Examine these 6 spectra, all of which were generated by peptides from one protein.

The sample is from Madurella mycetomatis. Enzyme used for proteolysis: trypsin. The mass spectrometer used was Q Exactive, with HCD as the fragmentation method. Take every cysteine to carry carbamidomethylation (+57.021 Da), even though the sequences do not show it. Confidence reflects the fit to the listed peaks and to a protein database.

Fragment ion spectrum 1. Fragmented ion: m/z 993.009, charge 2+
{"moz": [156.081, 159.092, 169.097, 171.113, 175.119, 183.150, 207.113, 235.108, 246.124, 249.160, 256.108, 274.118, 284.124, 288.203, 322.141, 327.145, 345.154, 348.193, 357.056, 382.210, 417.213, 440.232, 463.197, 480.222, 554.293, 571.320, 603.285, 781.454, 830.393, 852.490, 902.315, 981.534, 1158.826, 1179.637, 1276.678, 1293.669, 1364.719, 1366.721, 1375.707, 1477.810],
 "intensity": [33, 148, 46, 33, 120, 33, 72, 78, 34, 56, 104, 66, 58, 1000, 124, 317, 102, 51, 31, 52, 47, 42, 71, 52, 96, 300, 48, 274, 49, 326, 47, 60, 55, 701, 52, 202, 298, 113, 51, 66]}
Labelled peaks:
y1 +R 175.119
y2 +L 288.203
y5 +PAD 571.320
y7 +PI 781.454
y8 +A 852.490
y9 +E 981.534
y11 +PT 1179.637
y12 +N 1293.669
y13 +A 1364.719
y14 +I 1477.810
b2 +WS 274.118
b3 +A 345.154
y5-NH3 554.293
b2-H2O 256.108
b3-H2O 327.145
b5-H2O 603.285
a2 246.124
int AP 169.097
int AY-CO 207.113
int AY 235.108
int PAD 284.124
int SAY 322.141
int AYI 348.193
immonium W 159.092
Match: WSAYIANPTEAPIPADLR
Match confidence: 0.99

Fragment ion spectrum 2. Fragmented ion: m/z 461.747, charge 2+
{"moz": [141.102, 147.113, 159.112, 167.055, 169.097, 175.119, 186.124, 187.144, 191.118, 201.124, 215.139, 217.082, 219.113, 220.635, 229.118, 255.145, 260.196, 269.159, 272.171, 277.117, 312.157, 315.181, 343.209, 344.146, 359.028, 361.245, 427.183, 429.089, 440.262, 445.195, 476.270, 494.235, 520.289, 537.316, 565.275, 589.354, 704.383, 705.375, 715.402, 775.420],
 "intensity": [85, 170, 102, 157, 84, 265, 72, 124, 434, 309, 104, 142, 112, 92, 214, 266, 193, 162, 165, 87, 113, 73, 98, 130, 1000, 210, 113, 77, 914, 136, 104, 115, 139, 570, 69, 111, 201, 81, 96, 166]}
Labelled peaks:
y1 +K 147.113
y2 +L 260.196
y3 +T 361.245
y4 +D 476.270
y5 +L 589.354
y6 +D 704.383
y7 +A 775.420
b2 +FA 219.113
a2 191.118
int DLD 344.146
int DLDT 445.195
Match: FADLDTLK
Match confidence: 0.99

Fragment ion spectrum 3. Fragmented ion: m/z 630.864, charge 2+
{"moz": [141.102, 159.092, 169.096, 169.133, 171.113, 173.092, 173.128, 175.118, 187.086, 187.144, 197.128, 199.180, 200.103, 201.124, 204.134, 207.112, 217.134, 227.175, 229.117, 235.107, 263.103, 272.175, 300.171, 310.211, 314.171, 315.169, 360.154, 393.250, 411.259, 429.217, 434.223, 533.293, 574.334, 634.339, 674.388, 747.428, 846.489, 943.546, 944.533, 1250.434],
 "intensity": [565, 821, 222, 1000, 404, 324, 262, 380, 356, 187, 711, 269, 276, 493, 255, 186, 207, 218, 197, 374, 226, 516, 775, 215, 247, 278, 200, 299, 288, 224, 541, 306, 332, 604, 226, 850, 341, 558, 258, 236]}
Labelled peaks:
y2 +GK 204.134
y4 +TE 434.223
y5 +V 533.293
y6 +T 634.339
y7 +L 747.428
y8 +V 846.489
y9 +P 943.546
b2 +IG 171.113
y3-H2O 315.169
b3-H2O 300.171
int PVL 310.211
int PVLT 411.259
Match: IGFPVLTVTEGK
Match confidence: 0.99

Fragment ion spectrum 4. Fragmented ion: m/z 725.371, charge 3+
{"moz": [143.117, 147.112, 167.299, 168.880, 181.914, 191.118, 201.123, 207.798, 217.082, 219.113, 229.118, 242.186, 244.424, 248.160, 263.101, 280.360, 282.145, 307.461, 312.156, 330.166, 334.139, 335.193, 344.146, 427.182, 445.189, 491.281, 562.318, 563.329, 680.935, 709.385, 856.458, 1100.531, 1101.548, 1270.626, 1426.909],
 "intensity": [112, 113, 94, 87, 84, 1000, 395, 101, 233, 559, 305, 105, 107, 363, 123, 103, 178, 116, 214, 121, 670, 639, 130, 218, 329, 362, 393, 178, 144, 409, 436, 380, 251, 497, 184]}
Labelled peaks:
y1 +K 147.112
y2 +T 248.160
y3 +S 335.193
y5 +GV 491.281
y6 +A 562.318
y7 +F 709.385
y8 +F 856.458
y10 +ED 1100.531
y12 +GI 1270.626
b2 +FA 219.113
b3 +D 334.139
a2 191.118
int DL-CO 201.123
int DT 217.082
int DL 229.118
int LK 242.186
int DF 263.101
int LDT-H2O 312.156
int LDT 330.166
int DLD 344.146
int DLDT 445.189
Match: FADLDTLKGIEDFFAGVSTK
Match confidence: 0.99

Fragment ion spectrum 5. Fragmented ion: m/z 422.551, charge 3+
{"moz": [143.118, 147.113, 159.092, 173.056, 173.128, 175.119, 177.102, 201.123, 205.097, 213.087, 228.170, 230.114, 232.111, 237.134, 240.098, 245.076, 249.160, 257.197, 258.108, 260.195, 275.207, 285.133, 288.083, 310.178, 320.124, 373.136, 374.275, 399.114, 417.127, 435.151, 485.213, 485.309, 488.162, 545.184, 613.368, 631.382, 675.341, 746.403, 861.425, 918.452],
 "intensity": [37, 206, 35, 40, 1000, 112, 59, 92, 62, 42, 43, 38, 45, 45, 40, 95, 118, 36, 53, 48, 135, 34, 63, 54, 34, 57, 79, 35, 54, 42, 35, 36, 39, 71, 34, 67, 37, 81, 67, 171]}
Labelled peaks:
y1 +K 147.113
y2 +K 275.207
y3 +V 374.275
y5 +EQ 631.382
y6 +D 746.403
y7 +D 861.425
y8 +G 918.452
b2 +SI 201.123
y2-H2O 257.197
y4-NH3 485.309
y5-H2O 613.368
a2 173.128
int GD 173.056
int FG-CO 177.102
int FG 205.097
int VK 228.170
int EQ-CO 230.114
int EQ-H2O 240.098
int DE 245.076
int EQ 258.108
int GDD 288.083
int FGD 320.124
int DEQ 373.136
int GDDE 417.127
int FGDD 435.151
int DDEQ 488.162
Match: SIFGDDEQVKK
Match confidence: 0.99

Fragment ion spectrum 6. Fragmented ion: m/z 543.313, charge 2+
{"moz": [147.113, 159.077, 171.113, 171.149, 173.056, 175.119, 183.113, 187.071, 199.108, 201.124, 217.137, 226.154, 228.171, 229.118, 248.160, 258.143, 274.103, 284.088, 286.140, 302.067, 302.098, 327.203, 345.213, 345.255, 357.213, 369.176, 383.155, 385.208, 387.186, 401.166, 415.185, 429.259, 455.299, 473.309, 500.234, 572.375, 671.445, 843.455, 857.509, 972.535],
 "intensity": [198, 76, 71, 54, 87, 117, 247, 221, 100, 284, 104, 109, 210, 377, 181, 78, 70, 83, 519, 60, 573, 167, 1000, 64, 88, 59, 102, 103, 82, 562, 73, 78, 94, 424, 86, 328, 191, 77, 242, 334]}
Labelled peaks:
y1 +K 147.113
y2 +T 248.160
y3 +P 345.213
y4 +K 473.309
y5 +V 572.375
y6 +V 671.445
y8 +GE 857.509
y8 2+ 429.259
y9 +D 972.535
b2 +ID 229.118
b3 +G 286.140
b4 +E 415.185
y3-H2O 327.203
y4-H2O 455.299
a2 201.124
a3 258.143
a4 387.186
int GE-CO 159.077
int PT-CO 171.113
int DG 173.056
int GE 187.071
int PT 199.108
int KP 226.154
int VK 228.171
int DGE-H2O 284.088
int DGE 302.098
int GEVV 385.208
int DGEV 401.166
Match: IDGEVVKPTK
Match confidence: 0.99

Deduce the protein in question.
Aminopeptidase (MMYC01_201659, A0A175WFB6).

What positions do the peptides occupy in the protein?
IDGEVVKPTK (36-45), IGFPVLTVTEGK (471-482), SIFGDDEQVKK (625-635), WSAYIANPTEAPIPADLR (691-708), FADLDTLK (832-839), FADLDTLKGIEDFFAGVSTK (832-851).

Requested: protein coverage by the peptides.
The covered part amounts to 71 of 888 residues (8%).